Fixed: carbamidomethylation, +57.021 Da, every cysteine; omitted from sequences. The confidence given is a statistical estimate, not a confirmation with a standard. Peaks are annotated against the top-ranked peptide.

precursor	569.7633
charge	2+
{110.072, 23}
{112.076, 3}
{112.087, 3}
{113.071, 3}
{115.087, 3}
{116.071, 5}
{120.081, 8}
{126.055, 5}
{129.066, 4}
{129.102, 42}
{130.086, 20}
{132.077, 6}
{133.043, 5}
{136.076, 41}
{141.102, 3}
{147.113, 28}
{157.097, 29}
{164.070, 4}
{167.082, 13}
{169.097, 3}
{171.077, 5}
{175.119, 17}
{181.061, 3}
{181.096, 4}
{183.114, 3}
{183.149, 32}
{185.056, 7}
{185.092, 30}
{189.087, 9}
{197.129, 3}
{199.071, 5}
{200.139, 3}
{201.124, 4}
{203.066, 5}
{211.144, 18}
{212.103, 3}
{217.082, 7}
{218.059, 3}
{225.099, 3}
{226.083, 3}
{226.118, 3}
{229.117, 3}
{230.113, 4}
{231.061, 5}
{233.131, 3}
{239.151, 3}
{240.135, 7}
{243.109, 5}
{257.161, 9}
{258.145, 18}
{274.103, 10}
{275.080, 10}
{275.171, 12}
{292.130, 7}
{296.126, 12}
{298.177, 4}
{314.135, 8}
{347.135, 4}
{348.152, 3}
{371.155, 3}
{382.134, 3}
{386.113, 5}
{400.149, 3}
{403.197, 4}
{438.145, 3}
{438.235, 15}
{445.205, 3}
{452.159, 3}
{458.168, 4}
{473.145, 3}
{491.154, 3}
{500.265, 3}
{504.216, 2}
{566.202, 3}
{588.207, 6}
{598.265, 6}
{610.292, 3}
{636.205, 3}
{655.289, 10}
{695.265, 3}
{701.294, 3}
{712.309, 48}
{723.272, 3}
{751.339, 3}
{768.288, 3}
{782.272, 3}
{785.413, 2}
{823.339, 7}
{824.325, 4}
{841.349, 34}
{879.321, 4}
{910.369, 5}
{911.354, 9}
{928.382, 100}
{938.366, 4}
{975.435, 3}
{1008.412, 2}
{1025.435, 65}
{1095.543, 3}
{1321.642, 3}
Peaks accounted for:
y(1)	147.113
y(2)	275.171
y(3)	438.235
y(4)	598.265
y(5)	655.289
y(6)	712.309
y(7)	841.349
y(8)	928.382
y(9)	1025.435
b(2)	211.144
b(3)	298.177
b(7)	701.294
y(1)-H2O	129.102
y(1)-NH3	130.086
y(2)-H2O	257.161
y(2)-NH3	258.145
y(7)-H2O	823.339
y(7)-NH3	824.325
y(8)-H2O	910.369
y(8)-NH3	911.354
y(9)-NH3	1008.412
y(9)-H2O^2	504.216
a(2)	183.149
int PS-CO	157.097
int PS-H2O	167.082
int PS	185.092
int SE-CO	189.087
int SE-H2O	199.071
int SE	217.082
int GC	218.059
int SEG	274.103
int GGC	275.080
int YQ	292.130
int PSE-H2O	296.126
int PSE	314.135
int PSEG	371.155
int GGCY	438.145
int CYQ	452.159
int PSEGGC	588.207
C(cam) immonium	133.043
Y immonium	136.076
Interpretation: LPSEGGCYQK [firm, 99%]
Mods: only the fixed ones
Formula: C48H75N13O17S
Calculated mass: 1137.5125 Da
Mass error: -0.4 ppm
Intensity explained: 74%
Cleavages seen: 9 of 9
Stretches of unproven order: none

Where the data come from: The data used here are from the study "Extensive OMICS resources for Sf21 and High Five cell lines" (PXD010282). The study's record names Spodoptera frugiperda and Trichoplusia ni. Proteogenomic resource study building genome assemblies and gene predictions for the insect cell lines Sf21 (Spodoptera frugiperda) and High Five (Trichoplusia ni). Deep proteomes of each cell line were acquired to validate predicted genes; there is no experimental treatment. Recorded for this sample: strain: Sf21; material: cells; extract: tryptic peptides, high pH reversed-phase prefractionated; method: MaxQuant Andromeda peak list, HCD FTMS. The digest was prepared with trypsin. Fragment peaks have been charge-reduced to 1+ wherever their charge could be determined.